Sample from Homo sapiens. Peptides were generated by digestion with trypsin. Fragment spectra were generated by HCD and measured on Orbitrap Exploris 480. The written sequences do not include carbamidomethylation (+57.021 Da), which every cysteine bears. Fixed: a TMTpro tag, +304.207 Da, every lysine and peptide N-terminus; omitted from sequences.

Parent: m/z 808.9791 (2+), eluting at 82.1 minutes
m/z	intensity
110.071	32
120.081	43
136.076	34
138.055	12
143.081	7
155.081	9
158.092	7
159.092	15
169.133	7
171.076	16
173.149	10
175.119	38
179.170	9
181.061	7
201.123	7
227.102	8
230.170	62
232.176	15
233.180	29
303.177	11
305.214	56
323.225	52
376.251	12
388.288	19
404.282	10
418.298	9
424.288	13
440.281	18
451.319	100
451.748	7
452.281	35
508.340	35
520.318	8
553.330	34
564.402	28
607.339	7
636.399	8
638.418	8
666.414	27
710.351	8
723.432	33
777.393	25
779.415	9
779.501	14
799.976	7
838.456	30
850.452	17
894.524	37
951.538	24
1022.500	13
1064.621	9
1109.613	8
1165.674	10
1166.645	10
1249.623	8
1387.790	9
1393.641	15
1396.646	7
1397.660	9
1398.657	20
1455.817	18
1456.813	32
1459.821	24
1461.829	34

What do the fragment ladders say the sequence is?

For the precursor at m/z 808.9791 in charge state 2+, the neutral mass is 1615.944 Da.

y series, read from the C-terminus, starting from water plus a proton (19.018):
y1 451.319: +432.301 = K(+304.21)
y2 508.340: +57.021 = G
y3 636.399: +128.059 = Q
y4 723.432: +87.033 = S
y5 838.456: +115.024 = D
y6 951.538: +113.082 = L/I
y7 1064.621: +113.083 = L/I
y8 1165.674: +101.053 = T
From the final y ion to the whole peptide (MH+): 451.28 = F with the terminal +304.21

b-ion series, N-terminus onward, starting at 1.007 (a proton):
b1 452.281: +451.274 = F with the terminal +304.21
b2 553.330: +101.049 = T
b3 666.414: +113.084 = L/I
b4 779.501: +113.087 = L/I
b5 894.524: +115.023 = D
b7 1109.613: +215.089 = a gap that may be N + T, or Q + S (this step gives no order)
b8 1166.645: +57.032 = G
MH+ - H2O - last b ion: 432.30 = K(+304.21)

matched_peptide = FTILDSQGK; calculated_mass = 1615.943 Da. Note that the steps do not separate L from I.

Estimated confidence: firm, 99%
Peak labels:
y1: 451.319
y2: 508.340
y3: 636.399
y4: 723.432
y5: 838.456
y6: 951.538
y7: 1064.621
y8: 1165.674
b1: 452.281
b2: 553.330
b3: 666.414
b4: 779.501
b5: 894.524
b7: 1109.613
b8: 1166.645
a1: 424.288
a3: 638.418
precursor-18^2: 799.976
imm(F): 120.081
whole tag: 305.214